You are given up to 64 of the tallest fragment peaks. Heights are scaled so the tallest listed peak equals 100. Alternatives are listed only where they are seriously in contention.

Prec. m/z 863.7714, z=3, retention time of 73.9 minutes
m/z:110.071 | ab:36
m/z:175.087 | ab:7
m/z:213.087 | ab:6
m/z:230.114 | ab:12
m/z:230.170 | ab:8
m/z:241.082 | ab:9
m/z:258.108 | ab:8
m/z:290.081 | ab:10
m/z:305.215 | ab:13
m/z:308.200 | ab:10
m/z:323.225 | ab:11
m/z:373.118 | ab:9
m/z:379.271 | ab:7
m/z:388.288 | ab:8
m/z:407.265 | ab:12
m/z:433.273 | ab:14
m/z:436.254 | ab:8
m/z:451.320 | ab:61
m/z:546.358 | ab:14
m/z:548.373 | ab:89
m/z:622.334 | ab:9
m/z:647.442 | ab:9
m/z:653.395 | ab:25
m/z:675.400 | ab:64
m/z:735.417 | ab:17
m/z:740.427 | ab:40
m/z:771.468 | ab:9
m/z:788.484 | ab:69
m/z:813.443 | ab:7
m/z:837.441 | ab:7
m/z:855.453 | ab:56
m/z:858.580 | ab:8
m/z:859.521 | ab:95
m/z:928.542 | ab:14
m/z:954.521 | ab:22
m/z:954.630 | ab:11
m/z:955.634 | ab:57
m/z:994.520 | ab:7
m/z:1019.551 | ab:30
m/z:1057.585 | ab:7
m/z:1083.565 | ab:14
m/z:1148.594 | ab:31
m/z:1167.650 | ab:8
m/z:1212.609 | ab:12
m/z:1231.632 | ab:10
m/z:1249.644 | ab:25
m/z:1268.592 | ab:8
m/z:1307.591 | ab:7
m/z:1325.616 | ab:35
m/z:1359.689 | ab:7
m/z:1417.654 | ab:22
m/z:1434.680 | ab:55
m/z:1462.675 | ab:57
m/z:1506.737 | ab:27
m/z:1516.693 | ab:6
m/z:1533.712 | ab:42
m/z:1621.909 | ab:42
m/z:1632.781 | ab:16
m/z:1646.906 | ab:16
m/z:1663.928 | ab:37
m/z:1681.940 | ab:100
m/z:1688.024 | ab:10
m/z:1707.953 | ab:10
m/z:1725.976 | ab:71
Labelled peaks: 451.320 = y1 +K(tmtpro) | 653.395 = y2 +W(ox) | 740.427 = y3 +S | 855.453 = y4 +D | 954.521 = y5 +V | 1083.565 = y6 +E | 1212.609 = y7 +E | 433.273 = b1 +(tmtpro)-Q | 546.358 = b2 +L | 675.400 = b3 +E | 788.484 = b4 +L | 859.521 = b5 +A | 1019.551 = b6 +C(cam) | 1148.594 = b7 +E | 1249.644 = b8 +T | 1506.737 = b10 +QE | 837.441 = y4-H2O | 1231.632 = b8-H2O | 1359.689 = b9-H2O | 230.114 = int TQ | 258.108 = int QE | 290.081 = int C(cam)E | 305.215 = whole tag
Hits: {"(tmtpro)-QLELAC(cam)ETQEEVDSW(ox)K(tmtpro)": 0.90}
Mods: a TMTpro tag on the N-terminus, carbamidomethylation on C6, oxidation on W15 and a TMTpro tag on K16 | Chemical formula: C99[13C]14H179N23[15N]4O39S | Explained intensity: 42% | Bond coverage: 15 of 15 | Observed mass: 2588.292 Da | Order not shown by the fragments: none

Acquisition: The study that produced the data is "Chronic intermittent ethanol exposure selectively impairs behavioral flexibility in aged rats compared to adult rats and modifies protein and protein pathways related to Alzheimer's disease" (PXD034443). Sample source (organism): Rattus norvegicus. Sample details: material: hippocampus; time: aged (70 weeks old at start); tmt mix: ethanol gavage and water gavage rats; fraction: 14. Proteolysis was carried out with trypsin. The peptides were measured on Q Exactive HF.